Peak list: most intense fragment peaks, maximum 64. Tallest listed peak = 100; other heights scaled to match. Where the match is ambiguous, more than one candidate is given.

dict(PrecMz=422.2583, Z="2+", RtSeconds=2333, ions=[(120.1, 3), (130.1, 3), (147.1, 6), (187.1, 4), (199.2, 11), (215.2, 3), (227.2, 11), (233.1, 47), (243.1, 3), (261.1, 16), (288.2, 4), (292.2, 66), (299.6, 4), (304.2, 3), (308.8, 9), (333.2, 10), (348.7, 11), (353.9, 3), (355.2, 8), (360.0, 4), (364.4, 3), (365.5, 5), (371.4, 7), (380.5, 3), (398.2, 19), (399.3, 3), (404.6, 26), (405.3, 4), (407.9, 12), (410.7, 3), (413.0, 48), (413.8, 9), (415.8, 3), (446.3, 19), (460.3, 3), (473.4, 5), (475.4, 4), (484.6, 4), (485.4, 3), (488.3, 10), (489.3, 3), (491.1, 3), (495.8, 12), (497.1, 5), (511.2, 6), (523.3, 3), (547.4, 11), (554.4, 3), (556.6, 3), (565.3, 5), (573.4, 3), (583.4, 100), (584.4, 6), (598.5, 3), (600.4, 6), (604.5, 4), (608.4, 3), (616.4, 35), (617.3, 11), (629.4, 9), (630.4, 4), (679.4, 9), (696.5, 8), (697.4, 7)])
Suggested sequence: FLHLSVK
Probability correct: 99%
Calculated monoisotopic mass: 842.5014 Da
Precursor error: +0.7 ppm
Explained intensity: 56%
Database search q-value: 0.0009
Protein match: Homoserine kinase (thrB, A6QGN2)
Protein positions: 30-36
Measured neutral mass: 842.502 Da
Residues the ladder does not order: S5-V6
Matched peaks: y1-NH3 = 130.1, y1 = 147.1, a2 = 233.1, b2-H2O = 243.1, b2 = 261.1, y5^2 = 292.2, y3 = 333.2, y6^2 = 348.7, b3 = 398.2, b3 isotope = 399.3, precursor-H2O^2 = 413.0, y4 = 446.3, y5-H2O = 565.3, y5 = 583.4, y5 isotope = 584.4, b6-H2O or y6-NH3 = 679.4, y6 = 696.5

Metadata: Organism: Staphylococcus aureus subsp. aureus str. Newman. Conditions of this sample: strain: Newman; material: cells; medium: chemically defined medium without methionine; treatment: methionine addition after methionine deprivation; dose: 10 mM methionine; time: 60 min after methionine addition; method: Orbitrap Elite, label-free. Cleavage enzyme: trypsin. Note that fragmentation was by CID. Fragments were measured at unit resolution, so match them within 0.5 m/z.